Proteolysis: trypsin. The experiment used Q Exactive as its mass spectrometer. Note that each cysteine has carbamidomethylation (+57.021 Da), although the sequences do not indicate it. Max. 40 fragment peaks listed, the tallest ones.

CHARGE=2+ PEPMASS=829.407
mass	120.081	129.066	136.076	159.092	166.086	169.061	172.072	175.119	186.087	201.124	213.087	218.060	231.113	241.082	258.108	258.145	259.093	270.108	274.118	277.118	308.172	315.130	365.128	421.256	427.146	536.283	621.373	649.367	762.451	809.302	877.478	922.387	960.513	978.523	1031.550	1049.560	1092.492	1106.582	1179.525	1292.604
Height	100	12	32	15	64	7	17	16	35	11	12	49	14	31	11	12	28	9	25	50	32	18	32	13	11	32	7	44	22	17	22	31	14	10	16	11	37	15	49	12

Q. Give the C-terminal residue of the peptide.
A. Phenylalanine (F).

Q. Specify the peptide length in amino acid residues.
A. Length: 15 residues.

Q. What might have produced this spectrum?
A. VAHLDILDTAGQEEF
Reliability: 99%

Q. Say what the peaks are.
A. imm. F at 120.08, y1 at 166.09, y2-H2O at 277.12, b6 at 649.37, internal-GQ at 186.09, b5 at 536.28, b3 at 308.17, internal-EE-H2O at 241.08, internal-EE at 259.09, b7 at 762.45, b8 at 877.48, internal-GQE at 315.13, b10-H2O at 1031.55, b11 at 1106.58, b9-H2O at 960.51, b4 at 421.26, internal-AG at 129.07, internal-QE at 258.11, b10 at 1049.56, b9 at 978.52, a6 at 621.37

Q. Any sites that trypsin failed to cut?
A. Missed cleavages: none.

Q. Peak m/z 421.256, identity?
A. m/z 421.256 is due to b4, that is, the first 4 residues (VAHL), charge 1+.

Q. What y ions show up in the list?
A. y1.

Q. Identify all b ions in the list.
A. b3, b4, b5, b6, b7, b8, b9, b10 and b11.